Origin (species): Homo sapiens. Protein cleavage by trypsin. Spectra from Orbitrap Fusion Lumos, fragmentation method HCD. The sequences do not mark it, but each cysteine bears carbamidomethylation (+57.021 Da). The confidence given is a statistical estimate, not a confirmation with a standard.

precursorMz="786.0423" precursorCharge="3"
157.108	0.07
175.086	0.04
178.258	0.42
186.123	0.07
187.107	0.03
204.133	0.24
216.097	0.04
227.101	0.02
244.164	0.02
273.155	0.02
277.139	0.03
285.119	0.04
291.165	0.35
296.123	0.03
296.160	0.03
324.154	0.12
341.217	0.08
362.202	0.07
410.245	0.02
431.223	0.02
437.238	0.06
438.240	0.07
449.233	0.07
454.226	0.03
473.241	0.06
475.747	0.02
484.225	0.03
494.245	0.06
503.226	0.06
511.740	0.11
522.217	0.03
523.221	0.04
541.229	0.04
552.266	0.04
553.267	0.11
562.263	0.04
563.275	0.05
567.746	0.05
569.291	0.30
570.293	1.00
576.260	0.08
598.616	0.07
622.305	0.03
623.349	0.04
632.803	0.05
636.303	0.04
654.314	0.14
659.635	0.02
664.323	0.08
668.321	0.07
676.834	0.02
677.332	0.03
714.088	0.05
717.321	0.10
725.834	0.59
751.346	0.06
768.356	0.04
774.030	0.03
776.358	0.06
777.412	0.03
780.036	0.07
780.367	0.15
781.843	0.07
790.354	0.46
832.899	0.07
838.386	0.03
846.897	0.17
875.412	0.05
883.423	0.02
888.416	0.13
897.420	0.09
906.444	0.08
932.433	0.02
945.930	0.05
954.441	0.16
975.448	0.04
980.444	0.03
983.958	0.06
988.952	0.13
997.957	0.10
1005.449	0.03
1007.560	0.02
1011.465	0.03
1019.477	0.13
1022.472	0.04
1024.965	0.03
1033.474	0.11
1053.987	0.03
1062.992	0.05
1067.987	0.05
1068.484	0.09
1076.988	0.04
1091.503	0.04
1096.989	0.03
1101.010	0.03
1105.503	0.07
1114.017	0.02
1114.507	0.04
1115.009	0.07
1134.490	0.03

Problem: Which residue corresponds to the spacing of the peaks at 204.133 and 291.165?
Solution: They sit 87.032 apart, and that matches serine (S) (residue mass 87.032).

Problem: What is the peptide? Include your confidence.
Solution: RHAEQERDELADEITNSASGK
Estimated confidence: 0.99
Also possible: nothing close

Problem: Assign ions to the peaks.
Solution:
204.133: y2
291.165: y3
362.202: y4
449.233: y5
563.275: y6
664.323: y7
777.412: y8
906.444: y9
494.245: b4
622.305: b5
751.346: b6
454.226: b7²⁺
1022.472: b8
511.740: b8²⁺
576.260: b9²⁺
632.803: b10²⁺
668.321: b11²⁺
725.834: b12²⁺
790.354: b13²⁺
846.897: b14²⁺
897.420: b15²⁺
954.441: b16²⁺
997.957: b17²⁺
1033.474: b18²⁺
1076.988: b19²⁺
1105.503: b20²⁺
186.123: y2-H2O
187.107: y2-NH3
273.155: y3-H2O
431.223: y5-H2O
324.154: y7-NH3²⁺
1091.503: y20-H2O²⁺
277.139: b2-NH3
1005.449: b8-NH3
503.226: b8-NH3²⁺
1134.490: b9-NH3
567.746: b9-NH3²⁺
717.321: b12-NH3²⁺
781.843: b13-NH3²⁺
838.386: b14-NH3²⁺
888.416: b15-H2O²⁺
945.930: b16-NH3²⁺
988.952: b17-H2O²⁺
1024.965: b18-NH3²⁺
1067.987: b19-H2O²⁺
1068.484: b19-NH3²⁺
1096.989: b20-NH3²⁺
780.036: precursor-H2O³⁺
780.367: precursor-NH3³⁺
216.097: int TN

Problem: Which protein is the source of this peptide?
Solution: Myosin-10 (MYH10, P35580), residues 1704 to 1724.

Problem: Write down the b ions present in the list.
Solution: b4, b5, b6, b7, b8, b9, b10, b11, b12, b13, b14, b15, b16, b17, b18, b19 and b20.

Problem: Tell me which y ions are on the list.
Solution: y2, y3, y4, y5, y6, y7, y8 and y9.

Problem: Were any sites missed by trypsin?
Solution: missed=2; after R1 and R7.